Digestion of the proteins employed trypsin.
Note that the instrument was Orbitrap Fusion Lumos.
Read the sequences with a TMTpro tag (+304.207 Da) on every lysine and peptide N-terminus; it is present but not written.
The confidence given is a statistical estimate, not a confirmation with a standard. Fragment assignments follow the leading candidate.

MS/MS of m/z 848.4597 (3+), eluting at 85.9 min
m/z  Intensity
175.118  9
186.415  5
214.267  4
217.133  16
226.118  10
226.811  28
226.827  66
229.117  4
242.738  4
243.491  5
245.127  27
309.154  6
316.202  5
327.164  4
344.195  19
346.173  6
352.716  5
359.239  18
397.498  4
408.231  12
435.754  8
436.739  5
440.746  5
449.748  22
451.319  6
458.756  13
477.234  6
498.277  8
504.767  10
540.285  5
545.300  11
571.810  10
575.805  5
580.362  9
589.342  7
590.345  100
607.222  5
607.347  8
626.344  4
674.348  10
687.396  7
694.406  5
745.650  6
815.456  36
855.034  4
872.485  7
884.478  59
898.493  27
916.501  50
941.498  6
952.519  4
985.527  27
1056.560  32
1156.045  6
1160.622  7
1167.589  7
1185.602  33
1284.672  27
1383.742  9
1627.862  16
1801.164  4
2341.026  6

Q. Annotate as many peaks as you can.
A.
590.345	b3
884.478	y8
916.501	b6
815.456	b5
1185.602	y11
1056.560	y10
898.493	b6-H2O
245.127	internal PF
1284.672	y12
985.527	y9
344.195	internal PFV
359.239	y3
217.133	internal PF-CO
1627.862	y15
545.300	y5
226.118	internal PQ
674.348	y6
175.118	y1
1383.742	y13
1167.589	y11-H2O
1160.622	b8
687.396	b4
309.154	internal PQT-H2O
346.173	internal TPF
327.164	internal PQT
229.117	internal LD

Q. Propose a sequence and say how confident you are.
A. GLDPQTPFVVEATPLEADALR
Reliability: secure, 99%

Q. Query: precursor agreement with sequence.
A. The calculated m/z equals 848.4607; accordingly, the error equals -1.2 ppm.

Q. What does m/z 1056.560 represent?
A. m/z 1056.560 = y10; the last 10 residues (ATPLEADALR), charge 1+.

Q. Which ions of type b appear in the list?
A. b3, b4, b5, b6 and b8.